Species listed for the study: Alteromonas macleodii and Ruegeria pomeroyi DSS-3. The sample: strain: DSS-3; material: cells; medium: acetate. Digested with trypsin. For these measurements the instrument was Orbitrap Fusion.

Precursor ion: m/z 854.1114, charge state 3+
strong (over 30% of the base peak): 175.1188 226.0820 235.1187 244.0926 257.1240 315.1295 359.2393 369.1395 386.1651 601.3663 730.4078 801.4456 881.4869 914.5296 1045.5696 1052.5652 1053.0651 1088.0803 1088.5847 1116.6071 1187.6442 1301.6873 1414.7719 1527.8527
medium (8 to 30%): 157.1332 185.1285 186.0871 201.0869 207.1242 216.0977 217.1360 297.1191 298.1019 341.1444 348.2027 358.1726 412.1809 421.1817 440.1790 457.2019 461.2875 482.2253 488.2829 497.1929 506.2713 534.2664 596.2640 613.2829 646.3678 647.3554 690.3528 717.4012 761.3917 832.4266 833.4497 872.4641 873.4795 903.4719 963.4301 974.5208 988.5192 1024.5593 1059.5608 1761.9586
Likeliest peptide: AANEAGVGEPHLINAAMLAELEALR
Confidence: 0.99
Chemical formula: C110H182N32O36S; Precursor mass error: +0.3 ppm; Bond coverage: 18 of 24; Order not fixed by the main ion series: A1-N3, G6-V7, G8-E9, P10-H11, A23-L24
Marked peaks: 1301.6873 y12, 801.4456 y7, 235.1187 int(PH), 1414.7719 y13, 244.0926 int(NE), 1053.0651 y20(2+) 13C, 881.4869 y16(2+), 914.5296 y8, 1045.5696 y9, 1088.5847 y21(2+) 13C, 315.1295 int(ANE), 730.4078 y6, 257.1240 b3, 1116.6071 y10, 601.3663 y5, 386.1651 b4, 1052.5652 y20(2+), 1527.8527 y14, 175.1188 y1, 1187.6442 y11, 1088.0803 y21(2+), 369.1395 b4-NH3, 226.0820 int(NE-H2O), 359.2393 y3, 488.2829 y4, 297.1191 int(ANE-H2O), 348.2027 int(PHL), 974.5208 y18(2+), 186.0871 int(AN), 216.0977 int(NE-CO), 1761.9586 y16, 457.2019 b5, 358.1726 a4, 596.2640 b7-NH3, 207.1242 int(PH-CO), 421.1817 int(GEPH), 157.1332 int(LA-CO), 461.2875 int(PHLI), 185.1285 int(LA), 440.1790 b5-NH3, 646.3678 int(PHLINA), 201.0869 int(EA)